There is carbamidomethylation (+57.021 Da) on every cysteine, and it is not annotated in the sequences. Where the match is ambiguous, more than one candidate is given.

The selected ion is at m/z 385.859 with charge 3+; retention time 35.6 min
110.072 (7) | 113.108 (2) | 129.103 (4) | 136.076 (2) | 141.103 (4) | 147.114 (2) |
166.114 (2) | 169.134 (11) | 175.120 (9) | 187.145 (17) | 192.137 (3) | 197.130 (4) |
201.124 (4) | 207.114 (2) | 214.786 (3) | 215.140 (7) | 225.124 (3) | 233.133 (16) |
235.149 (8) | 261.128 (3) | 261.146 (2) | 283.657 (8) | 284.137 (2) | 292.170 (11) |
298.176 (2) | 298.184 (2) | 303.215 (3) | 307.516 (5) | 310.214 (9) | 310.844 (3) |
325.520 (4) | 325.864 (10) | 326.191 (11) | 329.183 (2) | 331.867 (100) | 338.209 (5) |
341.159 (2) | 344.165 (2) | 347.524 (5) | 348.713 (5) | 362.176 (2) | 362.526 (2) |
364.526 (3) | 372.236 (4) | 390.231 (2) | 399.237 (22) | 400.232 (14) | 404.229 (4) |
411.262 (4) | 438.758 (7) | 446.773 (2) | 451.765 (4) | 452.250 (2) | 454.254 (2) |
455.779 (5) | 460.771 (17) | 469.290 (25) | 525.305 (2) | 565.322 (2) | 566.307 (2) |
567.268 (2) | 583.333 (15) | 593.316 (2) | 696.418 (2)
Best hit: M(ox)LTINPS(ph)KR, 99%
Monoisotopic mass: 1154.5519 Da
Cleavages seen: 6 of 8
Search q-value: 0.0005
Species: Homo sapiens
Fragment matches: y_1+ (175.120), y_2+ (303.215), y_4+ (567.268), y_4++ (284.137), y_5++ (341.159), b_2+ (261.128), b_3+ (362.176), y_3-H3PO4+ (372.236), y_4-H3PO4+ (469.290), y_4-H3PO4++ (235.149), y_5-H3PO4+ (583.333), y_5-H3PO4++ (292.170), y_6-H3PO4+ (696.418), y_6-H3PO4++ (348.713), y_7-H3PO4++ (399.237), y_8-H3PO4++ (455.779), b_2-CH4SO+ (197.130), b_3-CH4SO+ (298.176), b_3-H2O+ (344.165), b_4-CH4SO+ (411.262), b_5-CH4SO+ (525.305), a_2+ (233.133), parent-CH4SO+++ (364.526), int TIN (329.183)

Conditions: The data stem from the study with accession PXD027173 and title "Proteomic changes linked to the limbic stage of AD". Sample origin: Homo sapiens. The digestion used trypsin. The peptide ions were fragmented by HCD; the mass spectrometer was Q Exactive HF.